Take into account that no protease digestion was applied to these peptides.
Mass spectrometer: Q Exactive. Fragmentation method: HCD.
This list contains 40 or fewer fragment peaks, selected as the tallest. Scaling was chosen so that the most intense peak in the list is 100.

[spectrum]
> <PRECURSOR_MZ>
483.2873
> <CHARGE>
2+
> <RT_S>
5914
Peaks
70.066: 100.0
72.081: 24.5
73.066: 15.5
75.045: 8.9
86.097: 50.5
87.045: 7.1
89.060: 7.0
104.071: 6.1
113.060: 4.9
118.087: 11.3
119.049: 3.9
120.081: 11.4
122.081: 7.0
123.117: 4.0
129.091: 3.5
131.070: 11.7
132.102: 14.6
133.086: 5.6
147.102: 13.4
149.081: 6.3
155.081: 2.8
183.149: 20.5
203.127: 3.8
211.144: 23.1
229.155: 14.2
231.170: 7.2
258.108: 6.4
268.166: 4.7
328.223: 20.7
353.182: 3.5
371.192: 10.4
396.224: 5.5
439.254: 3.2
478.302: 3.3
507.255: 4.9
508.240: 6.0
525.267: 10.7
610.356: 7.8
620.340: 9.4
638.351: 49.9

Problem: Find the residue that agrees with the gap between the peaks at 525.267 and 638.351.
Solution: The gap equals 113.084 and corresponds to leucine or isoleucine (L/I), which has a residue mass of 113.084.

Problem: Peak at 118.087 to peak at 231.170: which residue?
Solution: The residue mass of leucine or isoleucine (L/I) is 113.084, which matches the gap of 113.083.

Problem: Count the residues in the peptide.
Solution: It contains 9 residues.

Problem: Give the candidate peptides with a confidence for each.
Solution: QELPGLPLV, probability 99%

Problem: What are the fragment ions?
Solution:
y1: 118.087
y2: 231.170
y3: 328.223
b2: 258.108
b3: 371.192
b5: 525.267
b6: 638.351
b3-18: 353.182
b5-18: 507.255
b5-17: 508.240
b6-18: 620.340
a6: 610.356
internal PG: 155.081
internal LP-28: 183.149
internal LP: 211.144
internal LPG: 268.166
internal PGLPL: 478.302
immonium P: 70.066
immonium V: 72.081
immonium L/I: 86.097

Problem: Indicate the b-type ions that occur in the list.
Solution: b2, b3, b5 and b6.